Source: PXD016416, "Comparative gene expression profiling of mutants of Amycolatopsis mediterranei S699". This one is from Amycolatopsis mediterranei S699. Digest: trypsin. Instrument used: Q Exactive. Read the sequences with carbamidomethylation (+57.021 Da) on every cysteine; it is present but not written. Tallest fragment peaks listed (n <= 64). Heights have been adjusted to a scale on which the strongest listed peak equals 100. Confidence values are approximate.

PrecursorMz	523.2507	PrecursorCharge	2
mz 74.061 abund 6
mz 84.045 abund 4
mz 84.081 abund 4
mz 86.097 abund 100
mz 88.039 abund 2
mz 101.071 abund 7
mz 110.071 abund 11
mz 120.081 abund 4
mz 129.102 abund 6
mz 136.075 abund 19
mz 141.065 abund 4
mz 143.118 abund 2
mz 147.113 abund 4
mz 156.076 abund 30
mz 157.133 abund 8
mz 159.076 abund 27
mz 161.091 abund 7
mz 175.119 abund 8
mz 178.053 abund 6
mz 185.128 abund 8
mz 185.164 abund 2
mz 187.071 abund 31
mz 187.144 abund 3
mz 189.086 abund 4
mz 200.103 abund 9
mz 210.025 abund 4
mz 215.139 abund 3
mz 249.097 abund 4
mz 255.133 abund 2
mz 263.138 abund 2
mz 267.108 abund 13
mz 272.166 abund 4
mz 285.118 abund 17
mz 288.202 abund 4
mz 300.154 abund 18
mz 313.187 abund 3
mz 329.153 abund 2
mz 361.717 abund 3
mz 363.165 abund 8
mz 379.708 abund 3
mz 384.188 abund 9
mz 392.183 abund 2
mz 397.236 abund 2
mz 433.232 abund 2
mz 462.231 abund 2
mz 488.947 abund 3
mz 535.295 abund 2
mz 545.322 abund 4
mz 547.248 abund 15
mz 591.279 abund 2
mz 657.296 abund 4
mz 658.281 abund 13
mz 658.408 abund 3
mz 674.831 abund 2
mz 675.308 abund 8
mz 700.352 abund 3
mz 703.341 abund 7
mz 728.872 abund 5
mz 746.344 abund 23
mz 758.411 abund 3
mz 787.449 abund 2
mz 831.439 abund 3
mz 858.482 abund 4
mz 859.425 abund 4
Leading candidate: DALAQYVEH, 0.99
Chemical formula: C46H68N12O16; Precursor mass error: -0.7 ppm; Bonds covered: 7 of 8; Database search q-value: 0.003; From protein: Lysyl tRNA synthetase-like protein (RAM_44810, A0A9R0UDX8); Residues: 45-53; Precursor neutral mass: 1044.487 Da; Specificity: one end was not made by the enzyme
Peak identities:
- L/I immonium, 86.097
- b2, 187.071
- y1, 156.076
- a2, 159.076
- y6, 746.344
- Y immonium, 136.075
- b3, 300.154
- y2, 285.118
- y4, 547.248
- y2-H2O, 267.108
- y5-NH3, 658.281
- H immonium, 110.071
- int(AQ), 200.103
- y3, 384.188
- int(AL), 185.128
- int(AQY), 363.165
- int(AL-CO), 157.133
- y5, 675.308
- Q immonium, 101.071
- E-H2O immonium, 84.045
- y5-H2O, 657.296
- y7, 859.425
- int(LAQ), 313.187
- int(YV), 263.138
- y5-H2O++, 329.153
- a1, 88.039
- int(YVE), 392.183
- int(AQYV), 462.231